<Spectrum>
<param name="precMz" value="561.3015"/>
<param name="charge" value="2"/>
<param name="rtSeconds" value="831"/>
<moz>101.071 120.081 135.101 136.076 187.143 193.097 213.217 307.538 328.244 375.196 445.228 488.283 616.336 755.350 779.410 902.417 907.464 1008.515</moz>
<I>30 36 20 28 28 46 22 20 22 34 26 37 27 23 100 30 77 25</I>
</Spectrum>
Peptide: LTQYQLAER (confidence 99%)
Modified residues: none
Matched intensity: 65%
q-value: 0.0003
Protein: XRE family transcriptional regulator (CPZ25_013095, A0A4P9C9G3)
Species: Eubacterium maltosivorans
Neutral mass: 1120.588 Da
Marked peaks: 101.071 [imm. Q]; 136.076 [imm. Y]; 187.143 [a2]; 375.196 [y3]; 445.228 [y7-18^2]; 488.283 [y4]; 616.336 [y5]; 779.410 [y6]; 907.464 [y7]; 1008.515 [y8]

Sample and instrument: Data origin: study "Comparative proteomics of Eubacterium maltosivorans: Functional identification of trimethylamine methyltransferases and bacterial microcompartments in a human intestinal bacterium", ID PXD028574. The sample was sourced from Eubacterium maltosivorans. Recorded for this sample: material: cells; medium: basal medium with 2.5 g/L peptone and 2.5 g/L yeast extract; treatment: carnitine; dose: 20 mM; time: late exponential phase. Enzymatic digestion was performed using trypsin. How were the spectra acquired? On Orbitrap Exploris 480, using HCD.